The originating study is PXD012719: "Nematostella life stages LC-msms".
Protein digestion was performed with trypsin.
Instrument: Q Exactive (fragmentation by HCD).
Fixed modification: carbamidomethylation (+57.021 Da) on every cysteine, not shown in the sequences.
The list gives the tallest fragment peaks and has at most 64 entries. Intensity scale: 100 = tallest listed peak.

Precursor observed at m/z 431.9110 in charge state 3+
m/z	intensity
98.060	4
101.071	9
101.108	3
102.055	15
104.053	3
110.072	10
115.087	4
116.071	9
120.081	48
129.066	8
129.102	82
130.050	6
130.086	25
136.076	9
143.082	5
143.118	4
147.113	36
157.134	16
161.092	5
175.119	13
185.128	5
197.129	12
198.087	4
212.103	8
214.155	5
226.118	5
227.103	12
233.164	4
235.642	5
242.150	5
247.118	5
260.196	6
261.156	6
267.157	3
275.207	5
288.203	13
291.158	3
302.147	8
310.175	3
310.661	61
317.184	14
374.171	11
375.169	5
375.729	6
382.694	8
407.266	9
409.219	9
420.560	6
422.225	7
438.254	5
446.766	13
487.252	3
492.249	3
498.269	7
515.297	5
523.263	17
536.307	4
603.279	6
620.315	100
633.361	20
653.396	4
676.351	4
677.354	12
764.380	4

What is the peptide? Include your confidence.
KKFEQPEFLK
Confidence: 0.99

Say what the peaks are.
147.113 y1, 260.196 y2, 407.266 y3, 536.307 y4, 633.361 y5, 317.184 y5^2+, 129.102 b2^2+, 267.157 b4^2+, 130.086 y1-NH3, 515.297 b4-H2O, 101.108 a1, 374.171 int(PEF), 487.252 int(PEFL), 101.071 imm(Q), 102.055 imm(E), 120.081 imm(F)

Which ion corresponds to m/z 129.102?
Peak m/z 129.102 -> b2^2+: the first 2 residues (KK), charge 2+.

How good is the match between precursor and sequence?
The theoretical m/z is 431.9116, which gives an error of -1.3 ppm.

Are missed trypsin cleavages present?
The sequence shows 2: after K1 and K2.